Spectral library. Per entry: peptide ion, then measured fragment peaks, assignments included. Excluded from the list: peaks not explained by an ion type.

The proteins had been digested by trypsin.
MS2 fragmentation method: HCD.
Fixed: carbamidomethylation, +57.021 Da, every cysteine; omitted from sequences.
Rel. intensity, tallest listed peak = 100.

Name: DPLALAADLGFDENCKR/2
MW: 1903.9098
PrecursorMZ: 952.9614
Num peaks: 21
158.092 17 y1-NH3
175.118 100 y1
185.091 20 a2
195.075 10 b2-H2O
213.087 29 b2
258.106 13 int AAD
282.181 24 int PLA
300.155 15 int ADL
308.160 23 b3-H2O
326.171 59 b3
397.208 53 b4
510.292 20 b5
577.287 13 y4
581.340 11 b6
706.326 25 y5
1025.452 19 y8
1138.521 31 y9
1253.548 10 y10
1324.603 17 y11
1395.631 26 y12
1508.702 14 y13
Confidence in the match: 0.99

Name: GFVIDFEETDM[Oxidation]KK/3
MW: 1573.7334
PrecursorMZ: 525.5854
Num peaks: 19
120.081 100 imm. F
129.102 24 y1-H2O
130.086 3 y1-NH3
147.113 4 y1
177.102 30 a2
205.097 9 b2
275.206 2 y2
304.162 2 b3
328.188 2 int VID
358.245 2 y3-CH4SO
422.243 2 y3
574.316 2 y5-CH4SO
638.324 2 y5
703.362 3 y6-CH4SO
767.362 2 y6
896.398 2 y7
979.465 1 y8-CH4SO
1094.497 3 y9-CH4SO
1158.490 2 y9
Confidence in the match: 0.99

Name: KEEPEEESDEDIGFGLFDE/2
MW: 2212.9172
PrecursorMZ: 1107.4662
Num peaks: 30
240.133 32 b2-H2O
245.076 59 y2-H2O
258.144 22 b2
262.118 100 int GFG
263.084 44 y2
286.140 11 int DIG
318.180 41 int IGF
338.136 19 int EEP-H2O
356.145 63 int EEP
360.103 17 int DED
369.177 27 b3-H2O
375.202 29 int IGFG
387.187 40 b3
392.144 20 y3-H2O
410.154 44 y3
433.209 19 int DIGF
447.135 26 int SDED
485.186 46 int EEPE
572.220 14 int PEEES
613.277 23 b5
687.242 29 int PEEESD
742.326 21 b6
871.373 19 b7
958.396 11 b8
1073.416 22 b9
1202.469 12 b10
1299.494 15 b11-H2O
1317.496 70 b11
1430.591 15 b12
1487.583 24 b13
Confidence in the match: 0.99

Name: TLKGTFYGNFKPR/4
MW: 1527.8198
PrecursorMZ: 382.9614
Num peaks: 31
112.087 2 imm. R-NH3
120.081 100 imm. F
136.076 79 imm. Y
158.092 4 y1-NH3
172.072 4 int GN
175.119 22 y1
183.113 3 y4+++
186.123 2 int KG
187.144 12 a2
193.097 2 int YG-CO
197.128 4 b2-H2O
215.139 2 b2
221.090 2 int YG
221.127 3 int TF-CO
226.156 2 int KP
242.149 4 b5-H2O++
249.121 2 int TF
255.145 5 y2-NH3
272.171 21 y2
274.168 2 y4++
276.170 2 int FK
331.191 2 y5++
335.135 2 int YGN
359.703 6 y6++
400.266 9 y3
441.235 4 y7++
547.334 9 y4
661.381 3 y5
701.373 4 y6-NH3
718.399 11 y6
881.461 5 y7
Confidence in the match: 0.99